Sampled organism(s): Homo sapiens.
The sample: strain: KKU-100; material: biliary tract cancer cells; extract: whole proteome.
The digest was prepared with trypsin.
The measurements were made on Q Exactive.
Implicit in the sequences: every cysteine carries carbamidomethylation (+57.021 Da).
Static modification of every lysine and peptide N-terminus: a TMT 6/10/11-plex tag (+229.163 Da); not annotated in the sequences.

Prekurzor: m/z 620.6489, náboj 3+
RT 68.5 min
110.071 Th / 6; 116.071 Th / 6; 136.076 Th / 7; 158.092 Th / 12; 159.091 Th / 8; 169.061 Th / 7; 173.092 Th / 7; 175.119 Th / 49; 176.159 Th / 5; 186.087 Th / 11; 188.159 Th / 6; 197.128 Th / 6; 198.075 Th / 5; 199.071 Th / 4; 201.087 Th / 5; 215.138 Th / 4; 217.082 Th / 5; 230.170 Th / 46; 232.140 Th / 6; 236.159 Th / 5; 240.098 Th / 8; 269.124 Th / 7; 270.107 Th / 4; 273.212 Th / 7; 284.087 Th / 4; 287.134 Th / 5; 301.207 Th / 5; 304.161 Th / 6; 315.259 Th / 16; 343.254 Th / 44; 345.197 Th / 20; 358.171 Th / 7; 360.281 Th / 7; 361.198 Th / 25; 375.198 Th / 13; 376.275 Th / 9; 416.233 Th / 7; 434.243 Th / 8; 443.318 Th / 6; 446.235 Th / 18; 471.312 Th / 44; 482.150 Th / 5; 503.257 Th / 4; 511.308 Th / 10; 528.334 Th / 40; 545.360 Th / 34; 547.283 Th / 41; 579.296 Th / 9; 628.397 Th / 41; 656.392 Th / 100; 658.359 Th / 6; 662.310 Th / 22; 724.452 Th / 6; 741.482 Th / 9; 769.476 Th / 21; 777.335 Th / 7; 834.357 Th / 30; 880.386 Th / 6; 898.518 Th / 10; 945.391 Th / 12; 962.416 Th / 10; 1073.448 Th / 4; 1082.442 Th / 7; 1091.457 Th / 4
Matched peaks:
| m/z | ion |
|---|---|
| 158.092 | y1-NH3 |
| 173.092 | internal-TA |
| 175.119 | y1 |
| 186.087 | internal-QG |
| 199.071 | internal-DT-H2O |
| 201.087 | internal-AE |
| 217.082 | internal-DT |
| 230.170 | intact tag |
| 287.134 | y2-NH3 |
| 304.161 | y2 |
| 315.259 | a1 |
| 343.254 | b1 |
| 358.171 | y3-NH3 |
| 375.198 | y3 |
| 443.318 | a2 |
| 446.235 | y4 |
| 471.312 | b2 |
| 511.308 | b3-NH3 |
| 528.334 | b3 |
| 547.283 | y5 |
| 628.397 | a4 |
| 656.392 | b4 |
| 662.310 | y6 |
| 741.482 | a5 |
| 769.476 | b5 |
| 777.335 | y7 |
| 834.357 | y8 |
| 898.518 | b6 |
| 945.391 | y9-NH3 |
| 962.416 | y9 |
| 1073.448 | y10-H2O |
| 1091.457 | y10 |
Assignment: LQGQLEQGDDTAAER 99%
Source protein: ATP-binding cassette sub-family F member 1 (ABCF1, Q8NE71) | Location: 397-411 | Protein's organism: Homo sapiens | Neutral mass: 1858.925 Da